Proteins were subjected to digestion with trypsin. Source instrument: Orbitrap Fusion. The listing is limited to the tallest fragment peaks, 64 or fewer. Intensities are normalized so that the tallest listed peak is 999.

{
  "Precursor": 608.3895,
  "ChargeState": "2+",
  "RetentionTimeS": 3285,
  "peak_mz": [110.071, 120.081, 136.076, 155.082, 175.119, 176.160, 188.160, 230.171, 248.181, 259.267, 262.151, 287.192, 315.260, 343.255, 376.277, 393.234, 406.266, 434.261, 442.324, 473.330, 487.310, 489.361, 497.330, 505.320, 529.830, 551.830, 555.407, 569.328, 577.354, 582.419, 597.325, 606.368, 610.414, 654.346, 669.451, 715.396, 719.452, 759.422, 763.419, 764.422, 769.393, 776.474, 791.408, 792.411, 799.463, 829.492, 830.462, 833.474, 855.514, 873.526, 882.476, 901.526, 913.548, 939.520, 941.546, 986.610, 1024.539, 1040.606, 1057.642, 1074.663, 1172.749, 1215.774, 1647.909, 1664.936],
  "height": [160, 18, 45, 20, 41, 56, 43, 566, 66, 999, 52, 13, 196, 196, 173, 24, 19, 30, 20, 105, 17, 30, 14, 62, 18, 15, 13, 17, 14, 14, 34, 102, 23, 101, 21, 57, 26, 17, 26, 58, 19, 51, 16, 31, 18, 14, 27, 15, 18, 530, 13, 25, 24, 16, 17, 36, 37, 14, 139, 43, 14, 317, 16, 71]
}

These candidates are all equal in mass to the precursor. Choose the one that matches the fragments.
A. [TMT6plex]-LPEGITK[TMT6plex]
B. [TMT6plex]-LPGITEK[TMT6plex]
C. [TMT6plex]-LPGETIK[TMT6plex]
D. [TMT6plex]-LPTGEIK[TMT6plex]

B - [TMT6plex]-LPGITEK[TMT6plex]. Compare the matched b and y ions: 4 for A, 9 for B, 7 for C and 5 for D.

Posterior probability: 0.99
Labelled peaks: tag ion at 230.171 | a1 at 315.260 | b1 at 343.255 | y1 at 376.277 | y2-H2O at 487.310 | b3 at 497.330 | y2 at 505.320 | a4 at 582.419 | y3 at 606.368 | b4 at 610.414 | y4 at 719.452 | y5 at 776.474 | y6-H2O at 855.514 | y6 at 873.526 | parent at 1215.774